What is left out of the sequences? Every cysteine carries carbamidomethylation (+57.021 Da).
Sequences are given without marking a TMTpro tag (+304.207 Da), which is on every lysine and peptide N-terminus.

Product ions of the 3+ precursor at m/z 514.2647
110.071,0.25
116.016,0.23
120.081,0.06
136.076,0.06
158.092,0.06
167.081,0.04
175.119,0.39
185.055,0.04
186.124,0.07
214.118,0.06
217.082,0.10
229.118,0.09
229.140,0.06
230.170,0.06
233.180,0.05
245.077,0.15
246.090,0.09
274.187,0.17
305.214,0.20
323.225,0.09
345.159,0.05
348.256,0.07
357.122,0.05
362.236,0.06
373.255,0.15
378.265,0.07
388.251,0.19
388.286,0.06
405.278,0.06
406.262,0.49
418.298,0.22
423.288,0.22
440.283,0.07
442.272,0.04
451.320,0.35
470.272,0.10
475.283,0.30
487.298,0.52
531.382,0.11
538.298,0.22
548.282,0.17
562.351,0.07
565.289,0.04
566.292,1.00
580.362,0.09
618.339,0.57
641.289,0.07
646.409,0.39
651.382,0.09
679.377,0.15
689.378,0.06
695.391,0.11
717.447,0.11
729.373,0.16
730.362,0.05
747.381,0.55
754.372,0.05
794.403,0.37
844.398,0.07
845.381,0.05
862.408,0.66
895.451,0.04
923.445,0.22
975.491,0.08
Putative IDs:
1. TCLDEMNVVR, probability 99%
Modified residues: only the fixed ones
Monoisotopic mass: 1539.7710 Da
Precursor error: +0.8 ppm
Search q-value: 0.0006
Measured neutral mass: 1539.772 Da
What each peak is:
566.29  b2
862.41  y7
618.34  y5
747.38  y6
487.30  y4
406.26  b1
175.12  y1
794.40  b4
538.30  a2
923.45  b5
305.21  whole tag
548.28  b2-H2O
274.19  y2
729.37  y6-H2O
373.26  y3
679.38  b3
245.08  int DE
217.08  int DE-CO
470.27  y4-NH3
229.12  int LD
246.09  int MN
651.38  a3
975.49  y8
186.12  int NV-CO
844.40  y7-H2O
378.27  a1
158.09  y1-NH3
214.12  int NV
345.16  int MNV
845.38  y7-NH3
730.36  y6-NH3
895.45  a5

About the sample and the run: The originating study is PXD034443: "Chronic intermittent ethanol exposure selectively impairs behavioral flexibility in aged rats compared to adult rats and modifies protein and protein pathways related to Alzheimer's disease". The specimen is from Rattus norvegicus. Recorded for this sample: material: hippocampus; time: aged (70 weeks old at start); tmt mix: ethanol gavage and water gavage rats; fraction: 19. Proteins were subjected to digestion with trypsin. Instrument used: Q Exactive HF.